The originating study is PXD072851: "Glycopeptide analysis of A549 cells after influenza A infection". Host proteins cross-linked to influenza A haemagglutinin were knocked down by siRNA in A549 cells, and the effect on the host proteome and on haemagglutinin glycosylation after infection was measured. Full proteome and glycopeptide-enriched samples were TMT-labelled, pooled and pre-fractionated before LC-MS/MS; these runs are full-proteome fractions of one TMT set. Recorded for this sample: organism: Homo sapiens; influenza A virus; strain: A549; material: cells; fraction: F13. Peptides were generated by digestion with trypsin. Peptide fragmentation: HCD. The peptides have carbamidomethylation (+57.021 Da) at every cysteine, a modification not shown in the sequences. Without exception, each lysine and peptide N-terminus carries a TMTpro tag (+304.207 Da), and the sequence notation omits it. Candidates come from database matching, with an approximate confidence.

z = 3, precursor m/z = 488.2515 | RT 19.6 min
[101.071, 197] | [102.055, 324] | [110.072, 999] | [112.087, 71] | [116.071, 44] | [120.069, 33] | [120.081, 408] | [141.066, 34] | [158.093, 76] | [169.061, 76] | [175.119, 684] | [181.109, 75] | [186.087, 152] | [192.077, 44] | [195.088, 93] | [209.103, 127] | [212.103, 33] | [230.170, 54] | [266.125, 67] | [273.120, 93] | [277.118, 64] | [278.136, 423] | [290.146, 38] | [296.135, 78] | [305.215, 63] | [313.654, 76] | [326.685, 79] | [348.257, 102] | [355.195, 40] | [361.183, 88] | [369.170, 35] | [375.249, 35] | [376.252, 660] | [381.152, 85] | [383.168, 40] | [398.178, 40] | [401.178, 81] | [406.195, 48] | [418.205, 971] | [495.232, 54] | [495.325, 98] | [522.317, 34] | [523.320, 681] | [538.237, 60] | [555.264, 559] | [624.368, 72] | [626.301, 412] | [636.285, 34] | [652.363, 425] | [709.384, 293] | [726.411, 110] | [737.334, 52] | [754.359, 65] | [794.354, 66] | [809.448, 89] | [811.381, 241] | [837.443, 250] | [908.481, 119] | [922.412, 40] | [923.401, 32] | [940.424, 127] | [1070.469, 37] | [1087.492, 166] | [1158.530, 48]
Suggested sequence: AFEGQAHGADR
Certainty: 99%
Other candidates: none in contention
Molecular formula: C56[13C]7H96N18[15N]2O20; Monoisotopic mass: 1461.7285 Da; Precursor error: +2.8 ppm; Bond coverage: 10 of 10; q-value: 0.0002; Precursor neutral mass: 1461.733 Da; Residues the ladder does not order: none
Assignments:
y1 175.119
y2 290.146
y3 361.183
y4 418.205
y5 555.264
y5++ 278.136
y6 626.301
y6++ 313.654
y7 754.359
y8 811.381
y8++ 406.195
y9 940.424
y10 1087.492
b1 376.252
b2 523.320
b3 652.363
b4 709.384
b5 837.443
b6 908.481
y1-NH3 158.093
y2-NH3 273.120
y4-NH3 401.178
y5-NH3 538.237
y7-NH3 737.334
y7-NH3++ 369.170
y8-NH3 794.354
y9-H2O 922.412
y9-NH3 923.401
y10-NH3 1070.469
a1 348.257
a2 495.325
a3 624.368
a5 809.448
int AH-CO 181.109
int GQ 186.087
int HG 195.088
int AH 209.103
int AHG 266.125
int FE 277.118
int HGAD 381.152
immonium Q 101.071
immonium E 102.055
immonium H 110.072
immonium R-NH3 112.087
immonium F 120.081
cleaved tag 305.215